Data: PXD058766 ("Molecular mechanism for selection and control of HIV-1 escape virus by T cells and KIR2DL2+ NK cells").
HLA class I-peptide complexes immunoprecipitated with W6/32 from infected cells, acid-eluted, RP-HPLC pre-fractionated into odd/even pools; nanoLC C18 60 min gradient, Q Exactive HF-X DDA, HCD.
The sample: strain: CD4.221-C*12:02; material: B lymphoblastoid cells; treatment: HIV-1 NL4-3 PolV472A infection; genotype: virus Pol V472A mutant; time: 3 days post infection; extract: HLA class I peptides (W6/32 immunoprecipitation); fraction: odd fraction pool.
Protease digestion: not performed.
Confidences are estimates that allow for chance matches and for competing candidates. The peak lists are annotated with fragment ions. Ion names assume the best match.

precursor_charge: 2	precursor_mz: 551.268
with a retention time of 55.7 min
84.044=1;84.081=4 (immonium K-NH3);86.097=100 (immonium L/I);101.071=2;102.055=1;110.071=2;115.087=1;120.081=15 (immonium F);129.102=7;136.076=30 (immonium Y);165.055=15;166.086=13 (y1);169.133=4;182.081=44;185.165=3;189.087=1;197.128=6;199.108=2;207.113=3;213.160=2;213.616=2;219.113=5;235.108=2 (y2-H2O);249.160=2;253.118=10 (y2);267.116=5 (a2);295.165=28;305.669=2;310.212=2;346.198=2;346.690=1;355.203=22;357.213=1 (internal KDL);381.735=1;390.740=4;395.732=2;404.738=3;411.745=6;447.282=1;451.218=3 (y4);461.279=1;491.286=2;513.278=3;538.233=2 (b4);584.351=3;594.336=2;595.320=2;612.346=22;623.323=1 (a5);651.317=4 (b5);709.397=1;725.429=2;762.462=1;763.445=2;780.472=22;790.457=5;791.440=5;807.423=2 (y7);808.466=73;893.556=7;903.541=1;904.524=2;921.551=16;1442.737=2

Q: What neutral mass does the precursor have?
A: 1100.521 Da, the result of (m/z minus 1.00728) times 2.

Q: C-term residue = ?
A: Phenylalanine, F.

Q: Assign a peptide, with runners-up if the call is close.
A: YMKDLPTSF (prob. 99%)
Likely co-fragmented peptide: QIRDVPVLY (2+, m/z 551.82): y1 182.081, y2 295.165, y4 491.286, b4 513.278, b5 612.346, b6 709.397, b7 808.466, b8 921.551